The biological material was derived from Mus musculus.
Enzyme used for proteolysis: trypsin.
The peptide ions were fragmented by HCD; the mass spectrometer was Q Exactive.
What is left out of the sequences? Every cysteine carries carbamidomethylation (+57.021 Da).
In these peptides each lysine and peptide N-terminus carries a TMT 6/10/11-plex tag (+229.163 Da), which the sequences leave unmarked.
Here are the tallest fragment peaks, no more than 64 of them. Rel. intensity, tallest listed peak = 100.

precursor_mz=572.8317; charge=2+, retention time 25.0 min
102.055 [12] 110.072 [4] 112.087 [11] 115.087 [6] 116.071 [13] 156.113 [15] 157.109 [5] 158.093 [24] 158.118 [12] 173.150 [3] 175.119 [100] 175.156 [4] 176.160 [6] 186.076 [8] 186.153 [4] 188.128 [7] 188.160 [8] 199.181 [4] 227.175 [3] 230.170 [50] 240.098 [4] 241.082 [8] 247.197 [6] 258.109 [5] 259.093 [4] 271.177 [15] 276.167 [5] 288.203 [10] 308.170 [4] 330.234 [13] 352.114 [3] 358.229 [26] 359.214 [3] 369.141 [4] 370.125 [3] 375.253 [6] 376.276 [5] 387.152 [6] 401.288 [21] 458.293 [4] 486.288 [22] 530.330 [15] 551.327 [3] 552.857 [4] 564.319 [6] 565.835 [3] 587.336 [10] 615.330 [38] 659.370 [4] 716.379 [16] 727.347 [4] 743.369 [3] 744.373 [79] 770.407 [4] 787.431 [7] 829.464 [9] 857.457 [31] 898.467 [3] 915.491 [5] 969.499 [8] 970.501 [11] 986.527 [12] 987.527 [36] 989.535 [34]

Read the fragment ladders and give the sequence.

With a charge of 2+, the precursor at m/z 572.8317 amounts to 1143.649 Da as a neutral molecule.

Beginning at water plus a proton (19.018), read the y ions from the C-terminus:
y1 175.119: +156.101 = R
y2 288.203: +113.084 = L/I
y3 401.288: +113.085 = L/I
y4 530.330: +129.042 = E
y5 659.370: +129.040 = E
y6 787.431: +128.061 = Q
The whole peptide (MH+) lies 357.23 above the last y ion, matching Q with the terminal +229.16

b ions, from the N-terminus, starting at a proton (1.007):
b1 358.229: +357.222 = Q with the terminal +229.16
b2 486.288: +128.059 = Q
b3 615.330: +129.042 = E
b4 744.373: +129.043 = E
b5 857.457: +113.084 = L/I
From the last b ion up to MH+ less water: 269.19 = possibly L/I + R (order not shown)

Peptide matched to the spectrum: QQEEILR, computed mass 1143.645 Da. The masses do not tell L from I, so that choice is not read from the ladders.

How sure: confident
Assigned peaks:
175.119	y1
288.203	y2
401.288	y3
530.330	y4
659.370	y5
787.431	y6
358.229	b1
486.288	b2
615.330	b3
744.373	b4
857.457	b5
157.109	y1-H2O
158.093	y1-NH3
271.177	y2-NH3
770.407	y6-NH3
727.347	b4-NH3
330.234	a1
458.293	a2
587.336	a3
716.379	a4
829.464	a5
564.319	precursor-NH3²⁺
199.181	int(IL-CO)
227.175	int(IL)
240.098	int(QE-H2O)
241.082	int(EE-H2O)
258.109	int(QE)
259.093	int(EE)
369.141	int(QEE-H2O)
387.152	int(QEE)
102.055	immonium E
112.087	immonium R-NH3
230.170	cleaved tag